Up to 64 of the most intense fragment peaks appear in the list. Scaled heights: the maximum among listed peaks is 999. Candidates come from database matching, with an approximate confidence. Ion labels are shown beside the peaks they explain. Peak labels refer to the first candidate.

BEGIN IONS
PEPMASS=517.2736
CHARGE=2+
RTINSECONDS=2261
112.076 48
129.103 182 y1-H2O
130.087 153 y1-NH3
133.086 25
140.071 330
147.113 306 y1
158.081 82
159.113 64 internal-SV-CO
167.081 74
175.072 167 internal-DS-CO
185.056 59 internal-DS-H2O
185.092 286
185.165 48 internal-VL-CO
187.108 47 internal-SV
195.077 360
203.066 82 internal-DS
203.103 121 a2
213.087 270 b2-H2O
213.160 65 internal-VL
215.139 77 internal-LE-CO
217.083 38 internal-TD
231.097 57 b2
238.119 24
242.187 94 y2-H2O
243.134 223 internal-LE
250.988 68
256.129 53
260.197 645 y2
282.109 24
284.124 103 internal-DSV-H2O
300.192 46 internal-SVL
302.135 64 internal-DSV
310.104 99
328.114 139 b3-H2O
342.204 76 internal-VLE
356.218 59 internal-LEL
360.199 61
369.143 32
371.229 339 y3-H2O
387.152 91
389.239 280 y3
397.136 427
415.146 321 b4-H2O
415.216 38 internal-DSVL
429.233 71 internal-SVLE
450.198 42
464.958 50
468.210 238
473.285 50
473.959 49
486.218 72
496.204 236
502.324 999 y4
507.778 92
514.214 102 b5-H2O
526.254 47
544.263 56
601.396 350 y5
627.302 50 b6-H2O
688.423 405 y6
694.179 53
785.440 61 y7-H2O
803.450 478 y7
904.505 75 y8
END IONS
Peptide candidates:
1. Q(deam)TDSVLELK	99%
Calculated monoisotopic mass: 1032.5339 Da; Precursor error: -1.2 ppm; Protein: Conserved oligomeric Golgi complex subunit 3 (COG3, Q96JB2); Protein positions: 39-47; Taxon: Homo sapiens; Residues whose order the peaks leave open: none

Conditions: The sample under study is from Homo sapiens. The protein sample was treated with trypsin for digestion. The fragmentation method was HCD.